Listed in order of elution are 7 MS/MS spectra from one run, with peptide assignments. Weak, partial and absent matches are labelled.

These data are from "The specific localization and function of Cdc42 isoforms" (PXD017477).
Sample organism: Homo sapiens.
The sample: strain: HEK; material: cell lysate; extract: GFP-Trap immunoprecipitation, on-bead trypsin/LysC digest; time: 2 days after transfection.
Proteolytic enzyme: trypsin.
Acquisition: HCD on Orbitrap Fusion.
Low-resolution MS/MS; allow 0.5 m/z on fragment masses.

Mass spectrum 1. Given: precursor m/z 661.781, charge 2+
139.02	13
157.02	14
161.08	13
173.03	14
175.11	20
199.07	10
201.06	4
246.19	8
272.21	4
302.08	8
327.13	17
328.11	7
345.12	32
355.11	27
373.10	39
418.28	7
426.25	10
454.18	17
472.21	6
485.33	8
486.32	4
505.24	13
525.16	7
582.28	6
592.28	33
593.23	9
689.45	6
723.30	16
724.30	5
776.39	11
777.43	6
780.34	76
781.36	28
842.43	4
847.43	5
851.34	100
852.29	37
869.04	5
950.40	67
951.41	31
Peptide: LCCEVCEAPAER (0.75) or anything else (0.25)
Explained peaks: 157.02 = y(1)-H2O+ | 175.11 = y(1)+ | 199.07 = b(2)-H2O+ | 302.08 = b(3)-H2O+ | 454.18 = y(4)-H2O+ | 472.21 = y(4)+ | 525.16 = y(5)-H2O+ | 780.34 = b(7)+ | 781.36 = b(7)+ iso1 | 851.34 = b(8)+ | 852.29 = b(8)+ iso1

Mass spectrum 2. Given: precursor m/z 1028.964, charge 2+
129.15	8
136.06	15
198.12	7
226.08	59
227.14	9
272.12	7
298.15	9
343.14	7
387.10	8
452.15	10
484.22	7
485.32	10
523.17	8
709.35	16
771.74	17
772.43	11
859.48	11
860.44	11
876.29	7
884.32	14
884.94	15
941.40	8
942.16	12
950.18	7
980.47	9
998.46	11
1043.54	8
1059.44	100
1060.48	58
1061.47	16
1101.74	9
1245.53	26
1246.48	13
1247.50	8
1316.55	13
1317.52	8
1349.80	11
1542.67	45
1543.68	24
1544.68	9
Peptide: GTMPQPEAWPGASCAETPAR (0.90)
Explained peaks: 272.12 = b(3)-H2O+ | 343.14 = y(3)+ | 387.10 = b(4)+ | 771.74 = y(15)++ | 884.32 = y(17)++ | 950.18 = y(18)++ | 980.47 = b(9)-H2O+ | 998.46 = b(9)+ | 1059.44 = y(11)+ | 1060.48 = y(11)+ iso1 | 1245.53 = y(12)+ | 1246.48 = y(12)+ iso1 | 1316.55 = y(13)+ | 1317.52 = y(13)+ iso1 | 1542.67 = y(15)+ | 1543.68 = y(15)+ iso1

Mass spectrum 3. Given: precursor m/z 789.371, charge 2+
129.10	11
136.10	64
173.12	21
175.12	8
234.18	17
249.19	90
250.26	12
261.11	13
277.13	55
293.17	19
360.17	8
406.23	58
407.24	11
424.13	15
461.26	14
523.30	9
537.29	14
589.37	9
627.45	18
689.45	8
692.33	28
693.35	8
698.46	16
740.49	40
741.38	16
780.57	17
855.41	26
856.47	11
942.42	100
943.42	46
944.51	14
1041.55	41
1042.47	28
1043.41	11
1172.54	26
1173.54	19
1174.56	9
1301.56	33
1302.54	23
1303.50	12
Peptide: LYEMVSYCQNISK (0.90)
Explained peaks: 129.10 = y(1)-H2O+ | 136.10 = immonium Y | 234.18 = y(2)+ | 249.19 = a(2)+ | 277.13 = b(2)+ | 406.23 = b(3)+ | 407.24 = b(3)+ iso1 | 461.26 = y(4)+ | 537.29 = b(4)+ | 589.37 = y(5)+ | 692.33 = y(6)+ | 693.35 = y(6)+ iso1 | 780.57 = p-H2O++ | 855.41 = y(7)+ | 856.47 = y(7)+ iso1 | 942.42 = y(8)+ | 943.42 = y(8)+ iso1 | 1041.55 = y(9)+ | 1042.47 = y(9)+ iso1 | 1172.54 = y(10)+ | 1173.54 = y(10)+ iso1 | 1301.56 = y(11)+ | 1302.54 = y(11)+ iso1

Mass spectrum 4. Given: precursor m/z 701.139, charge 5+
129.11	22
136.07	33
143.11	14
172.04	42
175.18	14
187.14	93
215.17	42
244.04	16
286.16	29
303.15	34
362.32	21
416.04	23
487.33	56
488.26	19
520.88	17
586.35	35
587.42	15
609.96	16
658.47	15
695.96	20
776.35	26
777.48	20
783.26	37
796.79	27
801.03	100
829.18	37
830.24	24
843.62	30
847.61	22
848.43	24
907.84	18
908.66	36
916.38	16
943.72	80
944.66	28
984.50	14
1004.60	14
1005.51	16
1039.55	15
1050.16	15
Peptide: NGMAIIRPPGHHAQHSLMDGYCMFNHVAVAAR (0.90)
Explained peaks: 136.07 = immonium Y | 172.04 = b(2)+ | 175.18 = y(1)+ | 286.16 = b(3)-NH3+ | 303.15 = b(3)+ | 362.32 = y(7)++ | 487.33 = y(5)+ | 488.26 = y(5)+ iso1 | 586.35 = y(6)+ | 587.42 = y(6)+ iso1 | 609.96 = y(11)++ | 916.38 = y(25)+++ | 984.50 = y(9)+

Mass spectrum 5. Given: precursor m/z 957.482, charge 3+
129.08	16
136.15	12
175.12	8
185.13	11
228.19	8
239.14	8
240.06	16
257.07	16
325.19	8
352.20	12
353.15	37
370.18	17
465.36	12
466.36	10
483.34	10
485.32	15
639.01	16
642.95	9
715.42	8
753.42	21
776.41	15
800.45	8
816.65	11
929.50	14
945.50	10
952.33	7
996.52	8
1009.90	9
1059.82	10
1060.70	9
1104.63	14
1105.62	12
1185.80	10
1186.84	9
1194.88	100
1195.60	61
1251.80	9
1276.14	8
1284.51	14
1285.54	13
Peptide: QQLLPPFPSLHQSLPQNQCYMATTK (0.90)
Explained peaks: 129.08 = y(1)-H2O+ or b(2)++ | 136.15 = immonium Y | 175.12 = y(3)++ | 239.14 = b(2)-H2O+ | 240.06 = b(2)-NH3+ | 257.07 = b(2)+ | 352.20 = b(3)-H2O+ | 353.15 = b(3)-NH3+ | 370.18 = b(3)+ | 483.34 = b(4)+ | 642.95 = y(11)++ | 945.50 = y(8)+ | 1104.63 = b(10)-NH3+ | 1105.62 = b(10)-NH3+ iso1 | 1194.88 = y(21)++ | 1284.51 = y(11)+ | 1285.54 = y(11)+ iso1

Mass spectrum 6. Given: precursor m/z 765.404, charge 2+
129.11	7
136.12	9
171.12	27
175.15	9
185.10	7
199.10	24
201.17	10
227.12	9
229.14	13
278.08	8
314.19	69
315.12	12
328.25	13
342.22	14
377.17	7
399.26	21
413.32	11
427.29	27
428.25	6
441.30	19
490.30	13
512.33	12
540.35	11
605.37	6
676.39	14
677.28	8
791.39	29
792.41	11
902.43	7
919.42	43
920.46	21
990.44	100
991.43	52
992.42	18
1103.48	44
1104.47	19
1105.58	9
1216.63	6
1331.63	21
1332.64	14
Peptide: VVDLLAQDADIVCR (0.90)
Explained peaks: 171.12 = a(2)+ | 175.15 = y(1)+ | 199.10 = b(2)+ | 278.08 = y(2)+ | 314.19 = b(3)+ | 377.17 = y(3)+ | 399.26 = a(4)+ | 427.29 = b(4)+ | 428.25 = b(4)+ iso1 | 490.30 = y(4)+ | 512.33 = a(5)+ | 540.35 = b(5)+ | 605.37 = y(5)+ | 676.39 = y(6)+ | 677.28 = y(6)+ iso1 | 791.39 = y(7)+ | 792.41 = y(7)+ iso1 | 902.43 = y(8)-NH3+ | 919.42 = y(8)+ | 920.46 = y(8)+ iso1 | 990.44 = y(9)+ | 991.43 = y(9)+ iso1 | 1103.48 = y(10)+ | 1104.47 = y(10)+ iso1 | 1216.63 = y(11)+ | 1331.63 = y(12)+ | 1332.64 = y(12)+ iso1

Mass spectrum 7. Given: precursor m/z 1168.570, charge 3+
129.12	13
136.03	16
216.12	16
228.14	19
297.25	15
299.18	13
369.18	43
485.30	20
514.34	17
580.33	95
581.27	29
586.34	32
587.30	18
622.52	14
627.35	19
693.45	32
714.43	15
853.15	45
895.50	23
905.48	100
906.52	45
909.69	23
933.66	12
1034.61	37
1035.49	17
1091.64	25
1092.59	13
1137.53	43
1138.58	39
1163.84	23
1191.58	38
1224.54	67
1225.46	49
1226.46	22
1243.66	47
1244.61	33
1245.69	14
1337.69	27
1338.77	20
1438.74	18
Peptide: VQAEYNSIKGTPSEAEIFTTLSCEPDIPNPPR (0.90)
Explained peaks: 136.03 = immonium Y | 228.14 = b(2)+ | 299.18 = b(3)+ | 369.18 = y(3)+ | 580.33 = y(5)+ | 581.27 = y(5)+ iso1 | 693.45 = y(6)+ | 853.15 = b(16)++ | 905.48 = y(8)+ or b(8)+ | 909.69 = b(17)++ | 1034.61 = y(9)+ | 1035.49 = y(9)+ iso1 | 1137.53 = y(10)+ | 1138.58 = y(10)+ iso1 | 1191.58 = b(11)+ | 1224.54 = y(11)+ | 1225.46 = y(11)+ iso1 | 1337.69 = y(12)+ | 1338.77 = y(12)+ iso1 | 1438.74 = y(13)+